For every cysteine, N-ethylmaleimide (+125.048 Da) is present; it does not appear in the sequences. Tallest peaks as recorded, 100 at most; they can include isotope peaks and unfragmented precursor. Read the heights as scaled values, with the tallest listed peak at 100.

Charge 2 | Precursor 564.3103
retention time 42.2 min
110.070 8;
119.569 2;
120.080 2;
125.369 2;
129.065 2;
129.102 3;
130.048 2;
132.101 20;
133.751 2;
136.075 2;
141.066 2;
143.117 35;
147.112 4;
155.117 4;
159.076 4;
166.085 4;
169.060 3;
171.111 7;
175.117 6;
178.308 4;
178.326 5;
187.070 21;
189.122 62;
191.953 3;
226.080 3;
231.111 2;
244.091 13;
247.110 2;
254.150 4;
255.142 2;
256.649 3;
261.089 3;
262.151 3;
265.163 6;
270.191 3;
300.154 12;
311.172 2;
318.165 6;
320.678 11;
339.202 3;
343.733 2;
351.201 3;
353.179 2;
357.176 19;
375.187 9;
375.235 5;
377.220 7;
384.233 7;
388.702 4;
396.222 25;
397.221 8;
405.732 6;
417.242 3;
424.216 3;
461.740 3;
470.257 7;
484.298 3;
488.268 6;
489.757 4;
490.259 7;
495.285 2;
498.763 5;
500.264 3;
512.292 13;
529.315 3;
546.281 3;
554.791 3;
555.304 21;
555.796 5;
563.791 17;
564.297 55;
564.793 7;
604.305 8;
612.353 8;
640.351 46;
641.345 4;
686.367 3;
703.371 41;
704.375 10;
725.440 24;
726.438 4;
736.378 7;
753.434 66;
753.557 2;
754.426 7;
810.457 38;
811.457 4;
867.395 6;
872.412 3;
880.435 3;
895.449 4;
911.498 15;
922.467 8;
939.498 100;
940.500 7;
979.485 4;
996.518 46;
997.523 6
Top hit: RLNQQLGEGI, near certain, 99%
Modified residues: none
Explained intensity: 64%
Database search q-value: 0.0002
Precursor neutral mass: 1126.606 Da
Peaks accounted for: 132.101 [y1] | 189.122 [y2] | 318.165 [y3] | 375.187 [y4] | 488.268 [y5] | 270.191 [b2] | 384.233 [b3] | 512.292 [b4] | 640.351 [b5] | 320.678 [b5++] | 753.434 [b6] | 377.220 [b6++] | 810.457 [b7] | 405.732 [b7++] | 939.498 [b8] | 470.257 [b8++] | 996.518 [b9] | 498.763 [b9++] | 171.111 [y2-H2O] | 300.154 [y3-H2O] | 357.176 [y4-H2O] | 922.467 [b8-NH3] | 461.740 [b8-NH3++] | 979.485 [b9-NH3] | 489.757 [b9-H2O++] | 484.298 [a4] | 612.353 [a5] | 725.440 [a6] | 911.498 [a8] | 555.304 [precursor-H2O++] | 555.796 [precursor-NH3++] | 159.076 [int(GE-CO)] | 169.060 [int(GE-H2O)] | 187.070 [int(GE)] | 226.080 [int(GEG-H2O)] | 244.091 [int(GEG)] | 726.438 [a6 isotope] | 811.457 [b7 isotope] | 940.500 [b8 isotope] | 997.523 [b9 isotope]

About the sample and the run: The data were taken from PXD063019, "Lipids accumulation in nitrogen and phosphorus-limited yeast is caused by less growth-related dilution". The study's record names Yarrowia lipolytica and Rhodotorula toruloides. The sample: strain: IFO0880; material: cells; method: label-free data-dependent acquisition, Orbitrap Fusion Lumos. Proteins were digested with trypsin. Peptides were fragmented with HCD.